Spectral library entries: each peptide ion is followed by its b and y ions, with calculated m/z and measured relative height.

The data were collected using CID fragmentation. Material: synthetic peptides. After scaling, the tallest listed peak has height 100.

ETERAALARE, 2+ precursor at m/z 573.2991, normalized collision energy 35
304.162	2	y2
329.661	2	b6(2+)
360.140	1	b3
375.199	8	y3
393.733	27	y7(2+)
458.254	19	y8(2+)
488.283	10	y4
499.773	31	b9(2+)
508.778	100	y9(2+)
516.241	13	b4
559.320	12	y5
630.357	15	y6
658.315	2	b6
771.400	6	b7
842.437	9	b8

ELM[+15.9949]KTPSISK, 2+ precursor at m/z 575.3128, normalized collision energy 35
234.145	29	y2
454.250	100	y8(2+)
510.792	57	y9(2+)
531.314	86	y5
632.361	86	y6
760.456	57	y7
907.492	14	y8

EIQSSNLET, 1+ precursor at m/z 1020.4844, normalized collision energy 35
371.193	2	b3
458.225	3	b4
545.257	5	b5
563.267	2	y5
650.299	8	y6
659.299	16	b6
772.384	86	b7
778.358	22	y7
901.426	100	b8

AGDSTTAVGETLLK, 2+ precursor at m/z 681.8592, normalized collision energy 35
244.093	4	b3
260.197	4	y2
331.125	4	b4
373.281	4	y3
415.753	1	y8(2+)
432.173	7	b5
474.329	16	y4
533.220	14	b6
560.316	5	y11(2+)
603.371	12	y5
604.257	19	b7
617.830	1	y12(2+)
646.341	3	y13(2+)
660.393	100	y6
703.326	22	b8
759.461	70	y7
760.347	27	b9
830.498	46	y8
889.390	7	b10
931.546	46	y9
990.437	3	b11
1032.594	17	y10
1103.521	4	b12
1119.626	6	y11
1216.606	10	b13

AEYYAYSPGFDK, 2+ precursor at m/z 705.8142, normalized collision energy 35
262.140	5	y2
364.150	5	b3
409.208	2	y3
442.711	1	y8(2+)
466.230	5	y4
524.243	2	y9(2+)
527.214	5	b4
563.282	100	y5
598.251	11	b5
605.774	12	y10(2+)
650.314	15	y6
670.296	6	y11(2+)
761.314	9	b6
813.378	18	y7
848.346	51	b7
884.415	17	y8
945.399	3	b8
1002.420	1	b9
1047.478	7	y9
1149.489	9	b10
1210.542	4	y10
1264.516	5	b11